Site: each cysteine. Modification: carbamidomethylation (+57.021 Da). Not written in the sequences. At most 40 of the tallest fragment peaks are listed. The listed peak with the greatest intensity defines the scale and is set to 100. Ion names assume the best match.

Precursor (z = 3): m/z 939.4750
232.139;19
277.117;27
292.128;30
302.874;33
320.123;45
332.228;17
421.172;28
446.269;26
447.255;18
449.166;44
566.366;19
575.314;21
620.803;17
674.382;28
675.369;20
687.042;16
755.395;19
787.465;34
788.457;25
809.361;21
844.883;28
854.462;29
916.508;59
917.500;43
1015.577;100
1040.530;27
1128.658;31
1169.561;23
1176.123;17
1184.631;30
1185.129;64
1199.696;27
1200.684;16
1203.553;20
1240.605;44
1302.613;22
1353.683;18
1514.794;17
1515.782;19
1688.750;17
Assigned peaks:
  332.228 y(3) +GKK
  446.269 y(4) +N
  575.314 y(5) +E
  674.382 y(6) +V
  787.465 y(7) +L
  916.508 y(8) +E
  1015.577 y(9) +V
  1128.658 y(10) +I
  1199.696 y(11) +A
  1514.794 y(14) +GEE
  1184.631 y(22)^2+
  320.123 b(3) +N(+0.98)GF
  449.166 b(4) +E
  1203.553 b(11)
  1302.613 b(12) +V
  809.361 b(15)^2+ +GEE
  1688.750 b(16) +A
  844.883 b(16)^2+
  1176.123 y(22)-17^2+
  292.128 a(3)
  421.172 a(4)
  277.117 internal FE
  1185.129 y(22)^2+ 13C
Match: N(+0.98)GFEPASLKEEVGEEAIVELVENGKK
Estimated confidence: 0.98
Formula: C123H198N30O45 | Monoisotopic mass: 2815.4127 Da | Precursor mass error: -3.4 ppm | Bonds covered: 13 of 25 | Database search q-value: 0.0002 | Source protein: Myosin-9 (Myh9, Q8VDD5) | Precursor neutral mass: 2815.403 Da

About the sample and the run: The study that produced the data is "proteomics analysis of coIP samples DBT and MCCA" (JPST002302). Taxonomy: Mus musculus. Sample details: genotype: wild type; treatment: anti-MCCA antibody pull-down. Protease used: trypsin. Instrument and fragmentation method: Q Exactive, HCD.